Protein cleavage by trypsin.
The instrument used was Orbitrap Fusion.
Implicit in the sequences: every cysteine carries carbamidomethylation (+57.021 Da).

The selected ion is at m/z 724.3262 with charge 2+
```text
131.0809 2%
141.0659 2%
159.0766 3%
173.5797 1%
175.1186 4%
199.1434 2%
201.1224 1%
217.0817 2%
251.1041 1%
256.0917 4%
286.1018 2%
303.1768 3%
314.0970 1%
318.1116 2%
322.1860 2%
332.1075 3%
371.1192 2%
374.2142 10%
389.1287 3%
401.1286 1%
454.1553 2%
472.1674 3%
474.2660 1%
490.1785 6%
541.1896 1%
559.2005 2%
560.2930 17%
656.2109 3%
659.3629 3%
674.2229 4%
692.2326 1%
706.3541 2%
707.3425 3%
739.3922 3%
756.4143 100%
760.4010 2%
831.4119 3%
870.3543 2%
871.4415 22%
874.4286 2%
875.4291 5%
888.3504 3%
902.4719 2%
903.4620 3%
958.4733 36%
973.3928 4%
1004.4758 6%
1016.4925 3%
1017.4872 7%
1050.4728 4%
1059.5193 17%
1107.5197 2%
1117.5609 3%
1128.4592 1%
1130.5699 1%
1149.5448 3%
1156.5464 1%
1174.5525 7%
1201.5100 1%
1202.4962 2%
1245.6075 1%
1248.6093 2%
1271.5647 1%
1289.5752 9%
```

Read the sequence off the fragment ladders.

Neutral precursor mass: 1446.638 Da, from m/z 724.3262 at charge 2+.

From the C-terminus, the y series, with water plus one proton (19.018) as its origin:
y1 175.1186: +156.1008 = R
y2 303.1768: +128.0582 = Q
y3 374.2142: +71.0374 = A
y4 560.2930: +186.0788 = W
y5 659.3629: +99.0699 = V
y6 756.4143: +97.0514 = P
y7 871.4415: +115.0272 = D
y8 958.4733: +87.0318 = S
y9 1059.5193: +101.0460 = T
y10 1174.5525: +115.0332 = D
y11 1289.5752: +115.0227 = D
Step from the final y ion to the whole peptide (MH+): 158.07 = perhaps A + S, or G + T (order unknown)

Beginning at a proton (1.007), read the b ions from the N-terminus:
b2 159.0766: +158.0693 = perhaps A + S, or G + T (order unknown)
b4 389.1287: +230.0521 = maybe D + D
b5 490.1785: +101.0498 = T
b7 692.2326: +202.0541 = perhaps D + S (order unknown)
b9 888.3504: +196.1178 = perhaps P + V (order unknown)

Partial sequence: [158.0693 Da]DDTSDPVWAQR.

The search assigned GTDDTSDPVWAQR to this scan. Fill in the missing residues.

Gap 158.0693 -> GT (158.069)
Peptide mass: 1446.638 Da (calculated).

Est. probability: 0.99
Assigned peaks: 131.0809 a2, 141.0659 b2-H2O, 159.0766 b2, 175.1186 y1, 217.0817 TD internal, 256.0917 b3-H2O, 303.1768 y2, 314.0970 TDD-H2O internal, 332.1075 TDD internal, 371.1192 b4-H2O, 374.2142 y3, 389.1287 b4, 472.1674 b5-H2O, 490.1785 b5, 559.2005 b6-H2O, 560.2930 y4, 659.3629 y5, 674.2229 b7-H2O, 692.2326 b7, 739.3922 y6-NH3, 756.4143 y6, 870.3543 b9-H2O, 871.4415 y7, 888.3504 b9, 958.4733 y8, 1059.5193 y9, 1156.5464 y10-H2O, 1174.5525 y10, 1271.5647 y11-H2O, 1289.5752 y11